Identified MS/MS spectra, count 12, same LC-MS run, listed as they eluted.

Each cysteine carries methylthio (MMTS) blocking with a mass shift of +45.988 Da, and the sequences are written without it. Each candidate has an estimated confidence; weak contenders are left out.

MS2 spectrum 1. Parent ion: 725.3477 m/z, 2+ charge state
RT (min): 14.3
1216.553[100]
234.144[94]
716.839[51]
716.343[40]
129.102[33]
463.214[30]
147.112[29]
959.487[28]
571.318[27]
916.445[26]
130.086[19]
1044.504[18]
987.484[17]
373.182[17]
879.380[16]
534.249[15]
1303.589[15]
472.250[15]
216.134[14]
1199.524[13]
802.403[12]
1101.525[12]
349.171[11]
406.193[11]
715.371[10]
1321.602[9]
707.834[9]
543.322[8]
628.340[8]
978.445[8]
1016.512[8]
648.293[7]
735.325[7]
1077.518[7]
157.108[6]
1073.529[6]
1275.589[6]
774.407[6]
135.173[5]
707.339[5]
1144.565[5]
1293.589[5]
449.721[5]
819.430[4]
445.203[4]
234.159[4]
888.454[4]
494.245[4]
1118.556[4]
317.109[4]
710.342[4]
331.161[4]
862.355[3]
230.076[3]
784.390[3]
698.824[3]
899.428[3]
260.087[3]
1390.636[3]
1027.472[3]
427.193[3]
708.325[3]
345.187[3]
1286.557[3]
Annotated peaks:
ion	m/z
y1 +K	147.11
y2 +S	234.14
y3 +D	349.17
y4 +G	406.19
y5 +G	463.21
y6 +A	534.25
y7 +N	648.29
y8 +S	735.33
y10 +GS	879.38
y11 +V	978.45
y12 +V	1077.52
y14 +SE	1293.59
b3 +RSE	373.18
b4 +V	472.25
b5 +V	571.32
b6 +G	628.34
b7 +S	715.37
b8 +S	802.40
b9 +N	916.45
b10 +A	987.48
b10++	494.25
b11 +G	1044.50
b12 +G	1101.53
b13 +D	1216.55
b14 +S	1303.59
y1-H2O	129.10
y1-NH3	130.09
y2-H2O	216.13
y3-H2O	331.16
y5-H2O	445.20
y10-NH3	862.36
y14-H2O	1275.59
b8-H2O	784.39
b9-NH3	899.43
b9-H2O++	449.72
b11-NH3	1027.47
b13-NH3	1199.52
b14-NH3	1286.56
a3	345.19
a5	543.32
a8	774.41
a9	888.45
a10	959.49
a11	1016.51
a12	1073.53
precursor-H2O++	716.34
precursor-NH3++	716.84
GGD internal	230.08
GDS internal	260.09
GGDS internal	317.11
Candidates:
  RSEVVGSSNAGGDSK: 99%
Share of listed intensity explained: 92%
Neutral mass: 1448.681 Da

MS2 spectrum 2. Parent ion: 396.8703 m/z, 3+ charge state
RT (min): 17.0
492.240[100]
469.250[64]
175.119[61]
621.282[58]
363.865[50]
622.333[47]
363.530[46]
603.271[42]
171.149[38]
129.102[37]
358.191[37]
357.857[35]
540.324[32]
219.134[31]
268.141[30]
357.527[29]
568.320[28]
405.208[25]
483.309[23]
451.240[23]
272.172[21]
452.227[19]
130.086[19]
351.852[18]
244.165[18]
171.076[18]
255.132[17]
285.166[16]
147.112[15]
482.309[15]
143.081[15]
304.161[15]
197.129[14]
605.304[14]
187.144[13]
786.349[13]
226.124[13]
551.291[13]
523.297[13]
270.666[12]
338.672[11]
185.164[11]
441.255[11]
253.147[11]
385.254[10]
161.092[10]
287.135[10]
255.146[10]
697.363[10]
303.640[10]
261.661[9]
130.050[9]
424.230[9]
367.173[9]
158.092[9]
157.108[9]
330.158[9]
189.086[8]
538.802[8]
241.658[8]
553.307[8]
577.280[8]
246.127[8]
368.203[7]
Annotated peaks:
ion	m/z
y1 +R	175.12
y2 +E	304.16
y3 +T	405.21
y4 +S	492.24
y5 +E	621.28
b2 +QR	285.17
b4 +PS	469.25
b5 +V	568.32
b6 +E	697.36
y1-H2O	157.11
y1-NH3	158.09
y2-NH3	287.14
y5-H2O	603.27
b2-NH3	268.14
b4-H2O	451.24
b4-NH3	452.23
b4-H2O++	226.12
b5-NH3	551.29
a4	441.26
a5	540.32
Candidates:
  QRPSVESTER: 99%
Share of listed intensity explained: 43%
Neutral mass: 1187.589 Da

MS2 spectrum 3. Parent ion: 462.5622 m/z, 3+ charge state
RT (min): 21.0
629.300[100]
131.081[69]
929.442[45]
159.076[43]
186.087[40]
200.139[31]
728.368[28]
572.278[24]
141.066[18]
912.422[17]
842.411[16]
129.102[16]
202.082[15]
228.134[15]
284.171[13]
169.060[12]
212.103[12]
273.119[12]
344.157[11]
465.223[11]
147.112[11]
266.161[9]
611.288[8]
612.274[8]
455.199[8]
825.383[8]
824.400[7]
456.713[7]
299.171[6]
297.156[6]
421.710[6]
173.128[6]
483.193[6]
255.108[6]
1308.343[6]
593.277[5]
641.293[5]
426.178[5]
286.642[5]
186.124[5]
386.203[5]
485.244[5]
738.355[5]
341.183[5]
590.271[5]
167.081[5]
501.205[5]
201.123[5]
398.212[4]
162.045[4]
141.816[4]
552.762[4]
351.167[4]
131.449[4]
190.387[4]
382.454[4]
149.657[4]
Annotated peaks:
ion	m/z
y1 +K	147.11
y2 +H	284.17
y3 +N	398.21
y4 +S	485.24
y5 +S	572.28
y5++	286.64
y6 +G	629.30
y7 +V	728.37
y8 +N	842.41
y8++	421.71
y9 +S	929.44
y9++	465.22
b2 +AS	159.08
b4 +AN	344.16
y1-H2O	129.10
y2-H2O	266.16
y6-H2O	611.29
y6-NH3	612.27
y8-H2O	824.40
y8-NH3	825.38
y9-NH3	912.42
y9-NH3++	456.71
b2-H2O	141.07
b3-H2O	212.10
b7-NH3	641.29
a2	131.08
LS-CO internal	173.13
AN internal	186.09
NL-CO internal	200.14
LS internal	201.12
SN internal	202.08
NL internal	228.13
SAN-H2O internal	255.11
SAN internal	273.12
ANL internal	299.17
SANL internal	386.20
Candidates:
  ASANLSNVGSSNHK: 99%
Share of listed intensity explained: 85%
Neutral mass: 1384.665 Da

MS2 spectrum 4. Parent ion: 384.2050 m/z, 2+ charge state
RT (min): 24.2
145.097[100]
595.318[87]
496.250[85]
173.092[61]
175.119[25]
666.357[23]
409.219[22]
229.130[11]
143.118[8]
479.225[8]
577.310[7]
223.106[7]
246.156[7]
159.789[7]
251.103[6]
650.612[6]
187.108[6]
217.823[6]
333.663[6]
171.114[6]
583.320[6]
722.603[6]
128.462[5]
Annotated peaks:
ion	m/z
y1 +R	175.12
y2 +A	246.16
y3 +Y	409.22
y4 +S	496.25
y5 +V	595.32
y6 +A	666.36
b2 +TA	173.09
y2-NH3	229.13
y4-NH3	479.23
y5-H2O	577.31
a2	145.10
AV-CO internal	143.12
AV internal	171.11
VS internal	187.11
SY-CO internal	223.11
SY internal	251.10
Candidates:
  TAVSYAR: 99%
Share of listed intensity explained: 92%
Neutral mass: 766.395 Da

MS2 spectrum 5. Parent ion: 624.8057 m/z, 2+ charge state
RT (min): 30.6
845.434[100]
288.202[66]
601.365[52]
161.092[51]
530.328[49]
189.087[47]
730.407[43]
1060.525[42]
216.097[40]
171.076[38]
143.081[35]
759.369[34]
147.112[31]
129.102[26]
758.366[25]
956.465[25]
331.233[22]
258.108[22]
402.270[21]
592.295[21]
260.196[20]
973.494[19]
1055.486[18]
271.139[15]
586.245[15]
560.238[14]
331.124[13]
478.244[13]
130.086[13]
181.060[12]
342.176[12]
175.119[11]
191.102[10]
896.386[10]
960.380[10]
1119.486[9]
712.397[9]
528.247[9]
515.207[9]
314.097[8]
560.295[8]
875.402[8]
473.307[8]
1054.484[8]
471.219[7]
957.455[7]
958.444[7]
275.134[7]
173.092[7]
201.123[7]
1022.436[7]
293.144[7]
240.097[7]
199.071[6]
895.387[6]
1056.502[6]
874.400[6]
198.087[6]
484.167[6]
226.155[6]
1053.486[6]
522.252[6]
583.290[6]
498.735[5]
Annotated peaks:
ion	m/z
y1 +K	147.11
y2 +I	260.20
y3 +A	331.23
y4 +A	402.27
y5 +A	473.31
y6 +G	530.33
y7 +A	601.37
y8 +E	730.41
y9 +D	845.43
y10 +Q	973.49
y11 +S	1060.53
b2 +ST	189.09
y1-H2O	129.10
y1-NH3	130.09
y8-H2O	712.40
y10-NH3	956.47
y10-H2O++	478.24
y11-NH3++	522.25
b2-H2O	171.08
b3-H2O	258.11
a2	161.09
AA internal	143.08
SQ-H2O internal	198.09
SQ internal	216.10
AGAA internal	271.14
SQD internal	331.12
Candidates:
  STSQDEAGAAAIK: 99%
Share of listed intensity explained: 64%
Neutral mass: 1247.597 Da

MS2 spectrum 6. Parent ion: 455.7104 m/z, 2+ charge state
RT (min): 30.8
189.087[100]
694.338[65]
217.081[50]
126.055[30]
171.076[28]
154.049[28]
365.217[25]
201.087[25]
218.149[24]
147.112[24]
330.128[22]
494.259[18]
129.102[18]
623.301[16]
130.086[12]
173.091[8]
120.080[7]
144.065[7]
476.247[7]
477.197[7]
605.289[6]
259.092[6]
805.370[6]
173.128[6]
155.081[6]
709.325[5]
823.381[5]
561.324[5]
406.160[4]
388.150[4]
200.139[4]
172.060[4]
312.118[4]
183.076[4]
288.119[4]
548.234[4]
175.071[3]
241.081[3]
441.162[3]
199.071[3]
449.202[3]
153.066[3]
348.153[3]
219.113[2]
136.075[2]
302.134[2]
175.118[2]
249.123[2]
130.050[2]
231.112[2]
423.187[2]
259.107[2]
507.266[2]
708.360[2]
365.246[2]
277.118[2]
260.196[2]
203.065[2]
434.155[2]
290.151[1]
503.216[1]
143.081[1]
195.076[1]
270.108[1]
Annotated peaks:
ion	m/z
y1 +K	147.11
y2 +A	218.15
y3 +F	365.22
y4 +E	494.26
y5 +E	623.30
y6 +A	694.34
y7 +E	823.38
b2 +SE	217.08
b3 +A	288.12
y1-H2O	129.10
y1-NH3	130.09
y2-H2O	200.14
y4-H2O	476.25
y5-H2O	605.29
y7-H2O	805.37
b2-H2O	199.07
b3-H2O	270.11
a2	189.09
EA-CO internal	173.09
EA-H2O internal	183.08
EA internal	201.09
FA internal	219.11
EE-H2O internal	241.08
EF-CO internal	249.12
EE internal	259.09
EF-H2O internal	259.11
EF internal	277.12
EAE-H2O internal	312.12
EAE internal	330.13
EFA internal	348.15
EEF-H2O internal	388.15
EEF internal	406.16
AEEF internal	477.20
immonium F	120.08
Candidates:
  SEAEEFAK: 99%
Share of listed intensity explained: 75%
Protein: AB hydrolase-1 domain-containing protein (AXG93_2818s1040, A0A176VXD8)
Neutral mass: 909.406 Da

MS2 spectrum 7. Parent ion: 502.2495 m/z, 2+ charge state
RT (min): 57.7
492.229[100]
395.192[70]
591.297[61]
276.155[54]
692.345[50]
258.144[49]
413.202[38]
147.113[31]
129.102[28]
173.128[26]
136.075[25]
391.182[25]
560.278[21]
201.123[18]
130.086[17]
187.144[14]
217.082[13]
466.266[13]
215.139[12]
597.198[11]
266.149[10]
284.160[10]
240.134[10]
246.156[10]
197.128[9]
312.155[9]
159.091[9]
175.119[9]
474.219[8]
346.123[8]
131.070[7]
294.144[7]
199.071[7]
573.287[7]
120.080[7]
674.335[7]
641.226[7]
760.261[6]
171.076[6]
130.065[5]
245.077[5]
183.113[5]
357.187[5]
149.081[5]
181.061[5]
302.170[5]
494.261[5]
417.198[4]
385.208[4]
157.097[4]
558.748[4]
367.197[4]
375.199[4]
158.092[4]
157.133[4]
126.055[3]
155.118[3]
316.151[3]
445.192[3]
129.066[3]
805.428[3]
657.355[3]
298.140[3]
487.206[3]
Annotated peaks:
ion	m/z
y1 +K	147.11
y2 +E	276.16
y3 +D	391.18
y4 +T	492.23
y5 +V	591.30
y6 +T	692.35
y7 +L	805.43
b2 +[-17.0265]-QS	199.07
b3 +L	312.16
b4 +T	413.20
y1-H2O	129.10
y1-NH3	130.09
y2-H2O	258.14
y4-H2O	474.22
y5-H2O	573.29
y6-H2O	674.34
b2-H2O	181.06
b3-H2O	294.14
b4-H2O	395.19
b5-H2O	494.26
a2	171.08
a3	284.16
a4	385.21
SL-CO internal	173.13
SL-H2O internal	183.11
LT-CO internal	187.14
LT-H2O internal	197.13
SL internal	201.12
LT internal	215.14
TD internal	217.08
DE internal	245.08
VTD-H2O internal	298.14
SLT internal	302.17
VTD internal	316.15
TDE internal	346.12
TVTD internal	417.20
VTDE internal	445.19
Candidates:
  [-17.0265]-QSLTVTDEK: 99%
Share of listed intensity explained: 78%
Protein: Uncharacterized protein (AXG93_163s1270, A0A176VCA7)
Neutral mass: 1002.484 Da

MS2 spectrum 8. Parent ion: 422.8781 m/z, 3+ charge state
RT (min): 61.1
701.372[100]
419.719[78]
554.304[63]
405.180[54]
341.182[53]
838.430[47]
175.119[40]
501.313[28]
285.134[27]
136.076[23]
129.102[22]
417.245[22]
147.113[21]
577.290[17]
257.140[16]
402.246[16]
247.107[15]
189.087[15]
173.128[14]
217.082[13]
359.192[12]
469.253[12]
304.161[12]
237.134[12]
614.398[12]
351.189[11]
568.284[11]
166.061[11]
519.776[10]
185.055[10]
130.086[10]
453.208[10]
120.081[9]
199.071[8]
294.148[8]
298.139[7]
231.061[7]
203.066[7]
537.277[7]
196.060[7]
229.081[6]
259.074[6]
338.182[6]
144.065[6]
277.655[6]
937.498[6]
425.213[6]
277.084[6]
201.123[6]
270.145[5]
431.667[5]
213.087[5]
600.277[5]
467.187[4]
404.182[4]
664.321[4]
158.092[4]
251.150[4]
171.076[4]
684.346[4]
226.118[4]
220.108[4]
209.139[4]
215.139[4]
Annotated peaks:
ion	m/z
y1 +R	175.12
y2 +E	304.16
y3 +L	417.25
y4 +H	554.30
y4++	277.66
y5 +F	701.37
y5++	351.19
y6 +H	838.43
y6++	419.72
y7 +V	937.50
y7++	469.25
y8++ +T	519.78
y9++ +D	577.29
b2 +[+42.0106]-AD	229.08
y1-NH3	158.09
y4-NH3	537.28
y5-NH3	684.35
y9-H2O++	568.28
TV-CO internal	173.13
DT-CO internal	189.09
DT-H2O internal	199.07
TV internal	201.12
VH-CO internal	209.14
DT internal	217.08
VH internal	237.13
HL internal	251.15
HF-CO internal	257.14
HF internal	285.13
TVH internal	338.18
DTVH internal	453.21
immonium F	120.08
Candidates:
  [+42.0106]-ADTVHFHLER: 99%
Share of listed intensity explained: 60%
Protein: Suppressor of forked domain-containing protein (AXG93_2376s1050, A0A176VF68)
Neutral mass: 1265.612 Da

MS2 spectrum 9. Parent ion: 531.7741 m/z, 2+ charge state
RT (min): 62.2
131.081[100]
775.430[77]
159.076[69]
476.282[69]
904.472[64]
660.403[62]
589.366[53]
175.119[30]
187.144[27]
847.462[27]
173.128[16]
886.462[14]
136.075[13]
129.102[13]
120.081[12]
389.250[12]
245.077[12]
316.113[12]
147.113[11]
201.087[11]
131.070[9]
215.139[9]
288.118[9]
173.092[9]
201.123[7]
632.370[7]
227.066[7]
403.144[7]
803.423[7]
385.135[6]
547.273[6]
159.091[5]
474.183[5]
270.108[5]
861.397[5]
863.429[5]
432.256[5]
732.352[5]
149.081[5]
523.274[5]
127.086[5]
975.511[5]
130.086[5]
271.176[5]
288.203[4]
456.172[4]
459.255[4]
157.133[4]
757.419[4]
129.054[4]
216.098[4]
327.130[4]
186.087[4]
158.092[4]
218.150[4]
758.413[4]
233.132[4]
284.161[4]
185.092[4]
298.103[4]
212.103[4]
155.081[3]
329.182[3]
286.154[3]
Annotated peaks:
ion	m/z
y1 +R	175.12
y2 +L	288.20
y3 +T	389.25
y4 +S	476.28
y5 +L	589.37
y6 +A	660.40
y7 +D	775.43
y8 +E	904.47
y9 +A	975.51
b2 +SA	159.08
b3 +E	288.12
b4 +D	403.14
b5 +A	474.18
y1-NH3	158.09
y2-NH3	271.18
y4-NH3	459.26
y7-H2O	757.42
y8-H2O	886.46
b3-H2O	270.11
b4-H2O	385.14
b5-H2O	456.17
a2	131.08
AE-CO internal	173.09
LS-CO internal	173.13
TL-CO internal	187.14
AE internal	201.09
LS internal	201.12
TL internal	215.14
ED-H2O internal	227.07
ED internal	245.08
AED-H2O internal	298.10
AED internal	316.11
Candidates:
  SAEDALSTLR: 99%
Share of listed intensity explained: 78%
Protein: Uncharacterized protein (AXG93_903s1110, A0A176VZB9)
Neutral mass: 1061.534 Da

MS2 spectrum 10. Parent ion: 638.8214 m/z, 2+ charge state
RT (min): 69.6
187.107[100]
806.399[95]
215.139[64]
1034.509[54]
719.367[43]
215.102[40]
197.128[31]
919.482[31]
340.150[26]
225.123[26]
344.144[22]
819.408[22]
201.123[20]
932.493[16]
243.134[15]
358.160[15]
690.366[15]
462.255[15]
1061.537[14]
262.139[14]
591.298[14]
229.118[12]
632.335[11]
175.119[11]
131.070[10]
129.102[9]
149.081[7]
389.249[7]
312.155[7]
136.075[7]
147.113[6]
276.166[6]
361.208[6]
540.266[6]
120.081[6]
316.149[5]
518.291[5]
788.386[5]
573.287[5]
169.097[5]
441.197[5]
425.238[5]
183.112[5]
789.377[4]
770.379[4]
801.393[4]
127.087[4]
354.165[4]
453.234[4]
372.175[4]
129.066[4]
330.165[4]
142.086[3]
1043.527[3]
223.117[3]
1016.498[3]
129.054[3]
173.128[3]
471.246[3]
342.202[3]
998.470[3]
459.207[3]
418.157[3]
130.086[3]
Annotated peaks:
ion	m/z
y1 +R	175.12
y2 +T	276.17
y3 +L	389.25
y4 +E	518.29
y5 +N	632.34
y6 +S	719.37
y7 +S	806.40
y8 +L	919.48
y9 +D	1034.51
b2 +EL	243.13
b3 +D	358.16
b4 +L	471.25
y7-H2O	788.39
y7-NH3	789.38
y9-H2O	1016.50
b2-H2O	225.12
b3-H2O	340.15
b4-H2O	453.23
b5-H2O	540.27
a2	215.14
a3	330.17
LS-CO internal	173.13
LS-H2O internal	183.11
LS internal	201.12
LD internal	229.12
DLS internal	316.15
LDL internal	342.20
SSNE internal	418.16
Candidates:
  ELDLSSNELTR: 99%
Share of listed intensity explained: 54%
Neutral mass: 1275.628 Da

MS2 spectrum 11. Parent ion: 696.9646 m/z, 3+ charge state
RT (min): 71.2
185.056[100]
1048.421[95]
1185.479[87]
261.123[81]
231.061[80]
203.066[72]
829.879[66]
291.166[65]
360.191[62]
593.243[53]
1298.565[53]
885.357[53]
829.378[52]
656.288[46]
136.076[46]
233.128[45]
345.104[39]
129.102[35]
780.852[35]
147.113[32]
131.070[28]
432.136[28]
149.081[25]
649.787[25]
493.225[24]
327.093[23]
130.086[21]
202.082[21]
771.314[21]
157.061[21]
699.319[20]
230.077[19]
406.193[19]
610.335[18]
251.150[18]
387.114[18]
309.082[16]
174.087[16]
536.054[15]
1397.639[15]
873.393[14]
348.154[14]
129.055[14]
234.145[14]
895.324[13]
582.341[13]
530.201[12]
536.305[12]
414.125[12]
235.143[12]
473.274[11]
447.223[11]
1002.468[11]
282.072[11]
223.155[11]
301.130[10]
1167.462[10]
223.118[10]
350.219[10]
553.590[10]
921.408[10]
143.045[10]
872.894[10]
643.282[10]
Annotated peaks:
ion	m/z
y1 +K	147.11
y2 +S	234.15
y3 +G	291.17
y4 +D	406.19
y5 +S	493.23
y6 +Y	656.29
y7 +D	771.31
y8 +N	885.36
y9 +Y	1048.42
y10 +H	1185.48
y10++	593.24
y11 +L	1298.57
y11++	649.79
y12 +V	1397.64
y12++	699.32
y13++ +Y	780.85
y14++ +P	829.38
y15++ +S	872.89
b2 +DD	231.06
b3 +N	345.10
b4 +S	432.14
y1-H2O	129.10
y1-NH3	130.09
y10-H2O	1167.46
y16-NH3++	921.41
b3-H2O	327.09
b4-H2O	414.13
a2	203.07
NS-CO internal	174.09
NS internal	202.08
LH-CO internal	223.16
DN internal	230.08
PY-CO internal	233.13
LH internal	251.15
PY internal	261.12
HY internal	301.13
SPY internal	348.15
VLH internal	350.22
PYV internal	360.19
SPYV internal	447.22
PYVL internal	473.27
HYND internal	530.20
PYVLH internal	610.34
immonium Y	136.08
y14++ iso1	829.88
y15++ iso1	873.39
Candidates:
  DDNSPYVLHYNDYSDGSK: 99%
Share of listed intensity explained: 82%
Neutral mass: 2087.872 Da

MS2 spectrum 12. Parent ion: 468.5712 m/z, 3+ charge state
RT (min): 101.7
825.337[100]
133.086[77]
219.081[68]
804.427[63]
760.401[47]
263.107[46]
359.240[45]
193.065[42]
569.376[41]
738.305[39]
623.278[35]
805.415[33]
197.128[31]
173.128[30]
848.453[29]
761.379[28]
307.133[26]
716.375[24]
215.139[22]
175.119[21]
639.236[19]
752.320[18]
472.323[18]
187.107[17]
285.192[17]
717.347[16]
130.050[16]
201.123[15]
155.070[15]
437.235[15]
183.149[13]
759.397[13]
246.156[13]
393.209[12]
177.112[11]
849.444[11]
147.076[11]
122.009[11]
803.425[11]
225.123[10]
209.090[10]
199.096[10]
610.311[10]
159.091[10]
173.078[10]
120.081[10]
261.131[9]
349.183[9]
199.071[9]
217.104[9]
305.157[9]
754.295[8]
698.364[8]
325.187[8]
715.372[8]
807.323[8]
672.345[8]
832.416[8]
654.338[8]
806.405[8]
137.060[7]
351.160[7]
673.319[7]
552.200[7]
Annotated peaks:
ion	m/z
y1 +R	175.12
y2 +A	246.16
y3 +I	359.24
y4 +I	472.32
y5 +P	569.38
y5++	285.19
y7 +CN	832.42
b2-H2O	225.12
a2	215.14
Candidates:
  ELESICNPIIAR: 90%
Share of listed intensity explained: 15%
Neutral mass: 1402.692 Da

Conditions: The biological source of the sample is Marchantia polymorpha. The peptides come from proteins digested with trypsin. Measured on Orbitrap Exploris 480 (HCD).